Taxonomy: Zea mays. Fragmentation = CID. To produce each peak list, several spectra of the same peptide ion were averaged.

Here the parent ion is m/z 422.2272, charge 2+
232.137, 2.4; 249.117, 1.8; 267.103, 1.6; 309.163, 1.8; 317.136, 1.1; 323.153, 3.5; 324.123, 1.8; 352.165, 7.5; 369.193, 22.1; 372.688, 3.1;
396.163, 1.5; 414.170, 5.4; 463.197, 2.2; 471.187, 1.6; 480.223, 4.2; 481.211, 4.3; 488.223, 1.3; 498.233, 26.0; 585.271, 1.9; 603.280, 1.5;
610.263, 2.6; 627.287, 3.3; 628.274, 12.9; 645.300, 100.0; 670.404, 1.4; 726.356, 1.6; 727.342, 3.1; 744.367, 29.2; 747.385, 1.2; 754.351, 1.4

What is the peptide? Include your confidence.
VVFEHGR
Posterior probability: 0.99

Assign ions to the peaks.
ion	m/z
y5	645.300
y6	744.367
y4	498.233
y3	369.193
y5-NH3	628.274
y3-NH3	352.165
int FEH	414.170
y4-NH3	481.211
y4-H2O	480.223
y5 2+	323.153
y5-H2O	627.287
y6 2+	372.688
y6-NH3	727.342
y2	232.137
int EHG	324.123
int FEHG	471.187
y6-H2O	726.356
int EH	267.103
int FEH-H2O	396.163

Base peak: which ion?
m/z 645.300 is labelled y5, which refers to the last 5 residues (FEHGR), charge 1+.

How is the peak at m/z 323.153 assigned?
m/z 323.153: y5 2+, the last 5 residues (FEHGR), charge 2+.